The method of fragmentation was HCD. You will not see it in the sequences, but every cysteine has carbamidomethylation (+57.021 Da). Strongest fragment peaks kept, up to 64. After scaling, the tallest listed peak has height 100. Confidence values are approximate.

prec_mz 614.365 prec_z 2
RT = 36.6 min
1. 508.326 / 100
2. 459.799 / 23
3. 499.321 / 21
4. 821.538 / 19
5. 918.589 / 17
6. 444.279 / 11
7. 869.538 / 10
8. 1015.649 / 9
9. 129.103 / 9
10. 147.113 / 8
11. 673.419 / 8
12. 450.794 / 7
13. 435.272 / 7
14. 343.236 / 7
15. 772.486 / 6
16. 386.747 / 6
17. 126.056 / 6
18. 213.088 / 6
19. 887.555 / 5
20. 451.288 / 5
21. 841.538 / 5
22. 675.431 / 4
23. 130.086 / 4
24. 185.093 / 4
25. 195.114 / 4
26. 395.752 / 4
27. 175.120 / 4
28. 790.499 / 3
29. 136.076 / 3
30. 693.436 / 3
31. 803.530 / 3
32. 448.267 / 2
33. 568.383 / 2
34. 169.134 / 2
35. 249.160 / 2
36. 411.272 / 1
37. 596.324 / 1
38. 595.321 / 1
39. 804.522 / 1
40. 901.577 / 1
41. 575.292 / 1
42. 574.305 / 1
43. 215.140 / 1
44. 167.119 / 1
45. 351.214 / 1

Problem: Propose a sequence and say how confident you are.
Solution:
1. PDPPPRPKPVK (firm)

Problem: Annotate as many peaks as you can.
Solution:
147.113,y1
343.236,y3
568.383,y5
821.538,y7
411.272,y7^2
918.589,y8
459.799,y8^2
1015.649,y9
508.326,y9^2
213.088,b2
129.103,y1-H2O
130.086,y1-NH3
451.288,y8-NH3^2
185.093,a2
167.119,PP-CO internal
195.114,PP internal
351.214,PPR internal
448.267,PPPR internal
673.419,PPPRPK internal
675.431,PRPKPV internal

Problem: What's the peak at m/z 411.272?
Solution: m/z 411.272 is y7^2: the last 7 residues (PRPKPVK), charge 2+.

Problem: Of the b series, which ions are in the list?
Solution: b2.

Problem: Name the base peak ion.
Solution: m/z 508.326 is assigned as y9^2, that is, the last 9 residues (PPPRPKPVK), charge 2+.

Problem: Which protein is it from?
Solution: Helicase SRCAP (SRCAP, Q6ZRS2), residues 981 to 991.